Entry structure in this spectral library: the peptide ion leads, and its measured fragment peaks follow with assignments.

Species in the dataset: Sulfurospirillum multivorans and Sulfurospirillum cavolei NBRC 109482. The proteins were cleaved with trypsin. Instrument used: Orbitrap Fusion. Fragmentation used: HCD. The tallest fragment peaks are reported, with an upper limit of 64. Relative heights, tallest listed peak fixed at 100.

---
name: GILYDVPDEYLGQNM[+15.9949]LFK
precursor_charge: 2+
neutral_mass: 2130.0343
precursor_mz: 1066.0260
ms2:
  110.071: 9
  120.081: 21  # immonium F
  129.102: 29  # y1-H2O
  136.076: 36  # immonium Y
  143.118: 15  # a2
  147.113: 19  # y1
  159.092: 17
  171.113: 29  # b2
  173.451: 80
  173.456: 17
  175.119: 10
  186.087: 10
  201.123: 9
  213.160: 12
  228.134: 9
  243.134: 14
  249.160: 11
  270.181: 18
  272.124: 11
  277.155: 10  # y2-NH3
  279.098: 10
  284.197: 61  # b3
  294.181: 12  # y2
  301.187: 14
  312.228: 8
  353.218: 8
  383.265: 10
  385.208: 26
  392.182: 55  # LYD internal
  431.193: 10
  449.204: 12
  492.208: 8
  498.293: 21
  503.250: 11
  516.284: 13
  520.277: 12
  539.306: 18
  544.277: 12  # b5-H2O
  548.272: 28
  554.301: 9  # y4
  562.288: 16  # b5
  616.334: 9
  633.363: 16  # a6
  661.357: 24  # b6
  668.344: 12  # y5
  735.852: 15  # y12^2
  767.418: 8
  775.365: 10
  789.427: 13  # y7-CH4SO
  832.424: 8
  853.424: 41  # y7
  873.450: 14
  902.511: 11  # y8-CH4SO
  905.944: 11
  966.510: 13  # y8
  1002.523: 15
  1057.568: 9
  1129.570: 15  # y9
  1194.614: 9  # y10-CH4SO
  1300.644: 22
  1304.722: 11
  1310.659: 9
  1406.696: 60  # y12-CH4SO
  1470.693: 100  # y12
Reliability: 0.99